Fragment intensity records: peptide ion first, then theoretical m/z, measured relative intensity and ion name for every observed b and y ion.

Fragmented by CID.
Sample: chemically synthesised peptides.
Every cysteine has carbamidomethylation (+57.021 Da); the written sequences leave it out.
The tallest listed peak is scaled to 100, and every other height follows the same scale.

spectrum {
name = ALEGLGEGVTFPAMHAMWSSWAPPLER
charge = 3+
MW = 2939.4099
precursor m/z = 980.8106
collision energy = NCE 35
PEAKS
* 314.17 <1%> b3
* 371.19 <1%> b4
* 484.28 <5%> b5
* 514.30 <2%> y4
* 541.30 <2%> b6
* 611.35 <82%> y5
* 670.34 <6%> b7
* 682.39 <28%> y6
* 727.36 <3%> b8
* 784.38 <4%> y13^2+
* 791.39 <1%> b16^2+
* 826.43 <15%> b9
* 849.90 <2%> y14^2+
* 856.91 <3%> b17^2+
* 868.47 <12%> y7
* 885.42 <2%> y15^2+
* 927.48 <11%> b10
* 933.94 <43%> y16^2+
* 949.95 <9%> b18^2+
* 955.50 <8%> y8
* 993.47 <2%> b19^2+
* 1007.48 <32%> y17^2+
* 1036.98 <3%> b20^2+
* 1042.53 <11%> y9
* 1058.00 <71%> y18^2+
* 1074.55 <10%> b11
* 1107.53 <16%> y19^2+
* 1130.02 <13%> b21^2+
* 1136.05 <61%> y20^2+
* 1165.54 <70%> b22^2+
* 1200.57 <21%> y21^2+
* 1214.07 <1%> b23^2+
* 1229.08 <100%> y22^2+
* 1285.62 <6%> y23^2+
* 1314.13 <18%> y24^2+
* 1359.65 <2%> y11
* 1378.65 <5%> y25^2+
* 1383.66 <3%> b26^2+
* 1430.69 <1%> y12
}

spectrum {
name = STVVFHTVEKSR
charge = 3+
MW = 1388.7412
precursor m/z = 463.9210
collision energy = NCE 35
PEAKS
* 189.09 <6%> b2
* 288.16 <3%> b3
* 360.21 <3%> y6^2+
* 387.22 <2%> b4
* 390.25 <2%> y3
* 428.74 <7%> y7^2+
* 436.24 <1%> b8^2+
* 502.27 <26%> y8^2+
* 519.29 <5%> y4
* 551.80 <57%> y9^2+
* 601.34 <100%> y10^2+
* 651.86 <2%> y11^2+
}

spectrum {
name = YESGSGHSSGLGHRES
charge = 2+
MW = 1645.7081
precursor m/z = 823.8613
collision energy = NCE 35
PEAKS
* 293.11 <5%> b2
* 391.19 <7%> y3
* 528.25 <5%> y4
* 533.75 <1%> y10^2+
* 562.27 <4%> y11^2+
* 585.27 <26%> y5
* 605.78 <1%> y12^2+
* 634.29 <24%> y13^2+
* 677.81 <100%> y14^2+
* 698.36 <8%> y6
* 706.82 <13%> b14^2+
* 718.28 <18%> b7
* 742.33 <5%> y15^2+
* 755.38 <13%> y7
* 771.34 <40%> b15^2+
* 805.31 <6%> b8
* 842.41 <14%> y8
* 892.34 <3%> b9
* 929.44 <36%> y9
* 1062.45 <10%> b11
* 1066.50 <12%> y10
* 1119.47 <4%> b12
* 1123.52 <10%> y11
* 1210.56 <3%> y12
* 1256.53 <5%> b13
* 1267.58 <3%> y13
* 1354.61 <6%> y14
}